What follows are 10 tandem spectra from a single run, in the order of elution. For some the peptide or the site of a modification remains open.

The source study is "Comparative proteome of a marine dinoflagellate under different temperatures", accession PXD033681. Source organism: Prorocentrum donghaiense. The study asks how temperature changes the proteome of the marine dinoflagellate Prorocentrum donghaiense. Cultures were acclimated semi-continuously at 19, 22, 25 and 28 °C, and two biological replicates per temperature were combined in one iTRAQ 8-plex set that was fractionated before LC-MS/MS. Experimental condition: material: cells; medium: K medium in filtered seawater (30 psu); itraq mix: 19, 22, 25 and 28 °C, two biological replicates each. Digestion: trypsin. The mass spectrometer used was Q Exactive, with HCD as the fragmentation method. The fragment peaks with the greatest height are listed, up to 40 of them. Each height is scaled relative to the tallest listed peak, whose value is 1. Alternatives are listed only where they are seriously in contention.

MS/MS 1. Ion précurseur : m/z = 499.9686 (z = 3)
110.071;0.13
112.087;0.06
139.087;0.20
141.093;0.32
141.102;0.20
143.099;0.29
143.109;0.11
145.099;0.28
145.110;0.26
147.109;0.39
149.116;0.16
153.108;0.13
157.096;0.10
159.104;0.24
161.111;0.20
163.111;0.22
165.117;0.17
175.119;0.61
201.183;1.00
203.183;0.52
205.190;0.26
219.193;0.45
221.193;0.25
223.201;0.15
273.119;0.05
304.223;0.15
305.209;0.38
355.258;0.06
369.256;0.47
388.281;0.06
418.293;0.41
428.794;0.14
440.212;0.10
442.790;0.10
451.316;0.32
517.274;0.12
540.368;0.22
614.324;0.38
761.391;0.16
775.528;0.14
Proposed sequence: (itraq8)-K(itraq8)FPAGVDR
P(correct): 65%
Alternatives: n/a
Assignments: 112.087 (immonium R-NH3), 175.119 (y1), 273.119 (y2-NH3), 369.256 (b1^2), 442.790 (b2^2), 517.274 (y5), 614.324 (y6), 761.391 (y7)

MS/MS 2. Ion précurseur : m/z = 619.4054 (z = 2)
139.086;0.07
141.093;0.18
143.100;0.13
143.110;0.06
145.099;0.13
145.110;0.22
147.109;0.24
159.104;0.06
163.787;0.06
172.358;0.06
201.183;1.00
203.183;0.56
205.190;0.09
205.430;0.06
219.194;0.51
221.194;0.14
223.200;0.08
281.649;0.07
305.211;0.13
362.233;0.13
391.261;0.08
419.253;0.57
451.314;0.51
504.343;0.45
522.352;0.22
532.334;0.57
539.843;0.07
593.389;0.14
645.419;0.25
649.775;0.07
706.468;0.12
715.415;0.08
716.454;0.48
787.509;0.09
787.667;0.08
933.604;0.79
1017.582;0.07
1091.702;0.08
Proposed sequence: (itraq8)-GGIIAAK(itraq8)
P(correct): 85%
Alternatives: n/a
PTMs: an iTRAQ 8-plex tag on the N-terminus and an iTRAQ 8-plex tag on K7
Calculated monoisotopic mass: 1236.8015 Da
Assignments: 305.211 (tag ion), 362.233 (b1), 391.261 (a2), 419.253 (b2), 451.314 (y1), 504.343 (a3), 522.352 (y2), 532.334 (b3), 593.389 (y3), 645.419 (b4), 706.468 (y4), 716.454 (b5)

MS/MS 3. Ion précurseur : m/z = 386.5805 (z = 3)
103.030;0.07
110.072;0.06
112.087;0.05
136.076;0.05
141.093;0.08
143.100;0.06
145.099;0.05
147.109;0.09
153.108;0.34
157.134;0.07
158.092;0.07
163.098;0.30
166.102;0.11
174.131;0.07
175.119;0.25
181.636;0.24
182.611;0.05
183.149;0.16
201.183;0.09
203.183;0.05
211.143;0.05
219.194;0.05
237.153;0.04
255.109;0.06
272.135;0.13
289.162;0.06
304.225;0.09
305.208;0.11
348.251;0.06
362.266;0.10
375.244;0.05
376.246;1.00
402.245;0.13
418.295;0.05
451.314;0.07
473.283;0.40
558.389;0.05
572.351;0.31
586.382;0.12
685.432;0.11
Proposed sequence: (itraq8)-APLVALNR
P(correct): 99%
Alternatives: n/a
PTMs: an iTRAQ 8-plex tag on the N-terminus
Calculated monoisotopic mass: 1156.7235 Da
Assignments: 112.087 (immonium R-NH3), 158.092 (y1-NH3), 175.119 (y1), 183.149 (int. PL-CO), 211.143 (int. PL), 272.135 (y2-NH3), 289.162 (y2), 348.251 (a1), 376.246 (b1), 402.245 (y3), 473.283 (y4), 558.389 (a3), 572.351 (y5), 586.382 (b3), 685.432 (y6)

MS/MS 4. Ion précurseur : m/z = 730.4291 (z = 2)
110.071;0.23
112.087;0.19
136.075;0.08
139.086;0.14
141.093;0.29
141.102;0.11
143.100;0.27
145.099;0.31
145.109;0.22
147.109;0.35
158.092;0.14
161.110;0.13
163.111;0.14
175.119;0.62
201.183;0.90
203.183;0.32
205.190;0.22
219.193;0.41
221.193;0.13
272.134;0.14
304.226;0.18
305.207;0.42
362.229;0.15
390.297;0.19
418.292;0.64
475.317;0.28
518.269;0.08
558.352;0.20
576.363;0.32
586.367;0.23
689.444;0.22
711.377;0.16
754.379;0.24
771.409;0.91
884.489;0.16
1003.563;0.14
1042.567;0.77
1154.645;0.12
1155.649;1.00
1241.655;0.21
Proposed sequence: (itraq8)-LGTIPGVGGTQR
P(correct): 90%
Alternatives: n/a
PTMs: an iTRAQ 8-plex tag on the N-terminus
Calculated monoisotopic mass: 1458.8461 Da
Assignments: 112.087 (immonium R-NH3), 158.092 (y1-NH3), 175.119 (y1), 390.297 (a1), 418.292 (b1), 475.317 (b2), 518.269 (y5), 558.352 (b3-H2O), 576.363 (b3), 689.444 (b4), 754.379 (y8-NH3), 771.409 (y8), 884.489 (y9), 1042.567 (y11)

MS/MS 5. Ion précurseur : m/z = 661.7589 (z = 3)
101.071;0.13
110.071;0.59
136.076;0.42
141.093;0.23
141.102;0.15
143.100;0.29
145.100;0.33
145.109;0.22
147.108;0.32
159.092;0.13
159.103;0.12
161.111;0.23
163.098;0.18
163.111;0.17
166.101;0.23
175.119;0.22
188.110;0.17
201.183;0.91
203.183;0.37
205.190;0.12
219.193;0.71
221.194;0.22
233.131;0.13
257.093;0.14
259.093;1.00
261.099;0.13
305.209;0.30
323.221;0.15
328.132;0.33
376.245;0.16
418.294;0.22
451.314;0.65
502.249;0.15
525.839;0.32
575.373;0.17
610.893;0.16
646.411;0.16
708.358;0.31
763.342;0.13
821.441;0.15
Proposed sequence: (itraq8)-LK(itraq8)AEVAALQK(itraq8)
P(correct): 75%
Alternatives: n/a
Assignments: 101.071 (immonium Q), 305.209 (tag ion), 418.294 (b1), 451.314 (y1), 525.839 (b4^2), 575.373 (b5^2), 610.893 (b6^2), 646.411 (b7^2)

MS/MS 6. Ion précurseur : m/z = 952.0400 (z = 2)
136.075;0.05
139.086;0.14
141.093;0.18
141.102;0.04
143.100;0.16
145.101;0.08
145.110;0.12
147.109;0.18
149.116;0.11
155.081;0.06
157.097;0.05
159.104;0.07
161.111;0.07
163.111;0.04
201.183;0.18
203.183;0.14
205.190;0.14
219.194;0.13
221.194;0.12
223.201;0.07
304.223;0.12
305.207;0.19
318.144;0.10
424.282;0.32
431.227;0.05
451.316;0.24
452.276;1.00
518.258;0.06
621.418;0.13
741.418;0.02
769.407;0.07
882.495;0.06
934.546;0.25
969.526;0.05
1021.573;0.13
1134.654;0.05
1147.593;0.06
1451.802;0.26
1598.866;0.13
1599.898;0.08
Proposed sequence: (itraq8)-FPGYLAPSSDLK(itraq8)
P(correct): 70%
Alternatives: n/a
Assignments: 136.075 (immonium Y), 305.207 (tag ion), 318.144 (int. PGY), 424.282 (a1), 431.227 (int. PGYL), 451.316 (y1), 452.276 (b1), 741.418 (a4), 769.407 (b4), 882.495 (b5), 1021.573 (y7), 1134.654 (y8), 1451.802 (y11)

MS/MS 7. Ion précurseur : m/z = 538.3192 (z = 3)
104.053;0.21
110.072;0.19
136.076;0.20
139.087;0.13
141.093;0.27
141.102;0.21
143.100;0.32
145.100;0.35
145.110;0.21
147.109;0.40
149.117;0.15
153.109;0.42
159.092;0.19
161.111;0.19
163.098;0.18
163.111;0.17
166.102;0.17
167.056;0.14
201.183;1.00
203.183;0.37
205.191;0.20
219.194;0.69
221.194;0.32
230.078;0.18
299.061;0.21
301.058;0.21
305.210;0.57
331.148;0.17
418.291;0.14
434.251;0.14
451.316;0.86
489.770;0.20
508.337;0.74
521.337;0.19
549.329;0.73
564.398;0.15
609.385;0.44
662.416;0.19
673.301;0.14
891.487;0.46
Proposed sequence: none found

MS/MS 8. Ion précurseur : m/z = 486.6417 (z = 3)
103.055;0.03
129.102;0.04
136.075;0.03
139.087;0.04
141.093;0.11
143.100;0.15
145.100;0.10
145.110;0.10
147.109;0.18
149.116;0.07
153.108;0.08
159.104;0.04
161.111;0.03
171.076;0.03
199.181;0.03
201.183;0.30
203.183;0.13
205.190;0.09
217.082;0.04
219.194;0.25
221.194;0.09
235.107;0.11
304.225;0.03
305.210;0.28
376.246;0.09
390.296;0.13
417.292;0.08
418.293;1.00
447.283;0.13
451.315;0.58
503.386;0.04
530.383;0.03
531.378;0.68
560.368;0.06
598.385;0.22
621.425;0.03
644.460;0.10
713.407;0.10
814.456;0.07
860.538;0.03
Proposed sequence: (itraq8)-LLLDTFK(itraq8)
P(correct): 75%
Alternatives: n/a
Assignments: 217.082 (int. DT), 305.210 (tag ion), 390.296 (a1), 418.293 (b1), 451.315 (y1), 503.386 (a2), 531.378 (b2), 598.385 (y2), 644.460 (b3), 814.456 (y4), 860.538 (b5)

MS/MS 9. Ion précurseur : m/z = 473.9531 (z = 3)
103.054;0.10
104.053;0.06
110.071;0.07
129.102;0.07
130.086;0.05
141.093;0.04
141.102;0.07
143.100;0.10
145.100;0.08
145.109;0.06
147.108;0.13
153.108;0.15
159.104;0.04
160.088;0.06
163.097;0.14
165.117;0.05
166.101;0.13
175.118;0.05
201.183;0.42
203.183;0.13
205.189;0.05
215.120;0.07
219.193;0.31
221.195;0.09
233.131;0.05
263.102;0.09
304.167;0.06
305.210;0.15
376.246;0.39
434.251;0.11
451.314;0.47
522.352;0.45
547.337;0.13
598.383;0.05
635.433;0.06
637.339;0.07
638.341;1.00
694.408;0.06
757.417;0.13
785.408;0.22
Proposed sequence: (itraq8)-AFDFLAK(itraq8)
P(correct): 85%
Alternatives: n/a
PTMs: an iTRAQ 8-plex tag on the N-terminus and an iTRAQ 8-plex tag on K7
Calculated monoisotopic mass: 1418.8383 Da
Assignments: 263.102 (int. FD), 305.210 (tag ion), 376.246 (b1), 451.314 (y1), 522.352 (y2), 635.433 (y3), 638.341 (b3), 757.417 (a4), 785.408 (b4)

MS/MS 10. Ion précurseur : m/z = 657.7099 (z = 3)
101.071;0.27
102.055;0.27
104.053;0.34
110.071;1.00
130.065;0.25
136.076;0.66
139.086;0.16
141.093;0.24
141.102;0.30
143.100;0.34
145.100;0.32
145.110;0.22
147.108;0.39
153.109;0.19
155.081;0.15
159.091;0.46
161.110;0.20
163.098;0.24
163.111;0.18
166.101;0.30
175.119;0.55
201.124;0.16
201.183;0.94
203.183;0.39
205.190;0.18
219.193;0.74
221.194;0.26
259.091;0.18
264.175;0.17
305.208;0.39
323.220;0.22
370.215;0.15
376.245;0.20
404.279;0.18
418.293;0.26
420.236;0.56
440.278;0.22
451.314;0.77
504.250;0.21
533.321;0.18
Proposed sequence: (itraq8)-DLLSVISAEPDRVPR
P(correct): 50%
Alternatives: n/a
Assignments: 102.055 (immonium E), 175.119 (y1), 264.175 (y4^2), 370.215 (y6^2), 420.236 (b1), 533.321 (b2)